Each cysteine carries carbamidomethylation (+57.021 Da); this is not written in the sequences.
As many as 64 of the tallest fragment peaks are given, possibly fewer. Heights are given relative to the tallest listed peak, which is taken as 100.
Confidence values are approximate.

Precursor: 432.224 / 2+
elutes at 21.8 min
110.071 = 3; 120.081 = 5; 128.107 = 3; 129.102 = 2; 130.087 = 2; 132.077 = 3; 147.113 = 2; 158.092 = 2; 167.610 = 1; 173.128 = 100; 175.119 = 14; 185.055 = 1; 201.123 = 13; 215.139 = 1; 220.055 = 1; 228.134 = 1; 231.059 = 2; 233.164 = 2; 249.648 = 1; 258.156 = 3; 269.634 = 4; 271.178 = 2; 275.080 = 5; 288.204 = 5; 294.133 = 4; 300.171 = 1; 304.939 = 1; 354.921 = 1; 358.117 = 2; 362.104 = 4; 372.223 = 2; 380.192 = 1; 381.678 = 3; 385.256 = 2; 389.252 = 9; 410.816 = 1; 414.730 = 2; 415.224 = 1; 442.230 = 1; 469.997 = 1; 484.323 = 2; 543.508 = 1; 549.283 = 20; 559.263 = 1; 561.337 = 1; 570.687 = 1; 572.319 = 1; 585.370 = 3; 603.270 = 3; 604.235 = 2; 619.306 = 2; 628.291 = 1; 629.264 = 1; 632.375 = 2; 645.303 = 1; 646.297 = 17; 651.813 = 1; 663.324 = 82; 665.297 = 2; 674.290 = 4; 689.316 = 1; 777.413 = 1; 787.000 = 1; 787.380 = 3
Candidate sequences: {"SLNCTLR": "near certain, 99%"}
Explained intensity: 74%
Bonds covered: 5 of 6
Peaks accounted for: 158.092 [y1-NH3], 173.128 [a2], 175.119 [y1], 201.123 [b2], 215.139 [internal TL], 228.134 [internal LN], 271.178 [y2-NH3], 275.080 [internal NC], 288.204 [y2], 372.223 [y3-NH3], 380.192 [y6-NH3++], 389.252 [y3], 549.283 [y4], 646.297 [y5-NH3], 663.324 [y5]

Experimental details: Sample conditions: run type: standard. Fragmentation type: HCD. Origin: chemical peptide synthesis.